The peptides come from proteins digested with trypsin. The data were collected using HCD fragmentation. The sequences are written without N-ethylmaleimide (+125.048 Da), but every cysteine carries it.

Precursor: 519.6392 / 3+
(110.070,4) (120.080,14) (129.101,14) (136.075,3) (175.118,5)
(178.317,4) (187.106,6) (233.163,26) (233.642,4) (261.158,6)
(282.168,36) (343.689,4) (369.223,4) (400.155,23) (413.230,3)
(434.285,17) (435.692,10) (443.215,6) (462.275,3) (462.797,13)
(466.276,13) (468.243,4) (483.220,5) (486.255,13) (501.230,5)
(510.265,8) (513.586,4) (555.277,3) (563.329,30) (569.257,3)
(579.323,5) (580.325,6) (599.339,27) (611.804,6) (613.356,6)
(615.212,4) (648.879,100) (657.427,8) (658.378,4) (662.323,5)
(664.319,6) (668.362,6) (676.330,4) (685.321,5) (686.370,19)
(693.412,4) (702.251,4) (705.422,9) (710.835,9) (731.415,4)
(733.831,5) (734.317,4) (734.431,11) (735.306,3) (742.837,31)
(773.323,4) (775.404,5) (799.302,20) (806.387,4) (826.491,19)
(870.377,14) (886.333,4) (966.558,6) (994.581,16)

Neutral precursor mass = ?
1555.896 Da, the result of (m/z minus 1.00728) times 3.

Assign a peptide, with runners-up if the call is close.
#1 FIAGRPIAPAPPPPR: 0.99

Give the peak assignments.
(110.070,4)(unassigned) (120.080,14)(imm. F) (129.101,14)(unassigned) (136.075,3)(unassigned) (175.118,5)(y1)
(178.317,4)(unassigned) (187.106,6)(unassigned) (233.163,26)(a2) (233.642,4)(y4^2) (261.158,6)(b2)
(282.168,36)(y5^2) (343.689,4)(unassigned) (369.223,4)(y3) (400.155,23)(unassigned) (413.230,3)(unassigned)
(434.285,17)(unassigned) (435.692,10)(unassigned) (443.215,6)(unassigned) (462.275,3)(b9^2) (462.797,13)(unassigned)
(466.276,13)(y4) (468.243,4)(unassigned) (483.220,5)(unassigned) (486.255,13)(unassigned) (501.230,5)(unassigned)
(510.265,8)(unassigned) (513.586,4)(unassigned) (555.277,3)(unassigned) (563.329,30)(y5) (569.257,3)(unassigned)
(579.323,5)(unassigned) (580.325,6)(unassigned) (599.339,27)(unassigned) (611.804,6)(unassigned) (613.356,6)(y12^2)
(615.212,4)(unassigned) (648.879,100)(y13^2) (657.427,8)(unassigned) (658.378,4)(unassigned) (662.323,5)(unassigned)
(664.319,6)(unassigned) (668.362,6)(unassigned) (676.330,4)(unassigned) (685.321,5)(unassigned) (686.370,19)(unassigned)
(693.412,4)(unassigned) (702.251,4)(unassigned) (705.422,9)(y14^2) (710.835,9)(unassigned) (731.415,4)(y7)
(733.831,5)(unassigned) (734.317,4)(unassigned) (734.431,11)(unassigned) (735.306,3)(unassigned) (742.837,31)(unassigned)
(773.323,4)(unassigned) (775.404,5)(unassigned) (799.302,20)(unassigned) (806.387,4)(unassigned) (826.491,19)(b8)
(870.377,14)(unassigned) (886.333,4)(unassigned) (966.558,6)(unassigned) (994.581,16)(b10)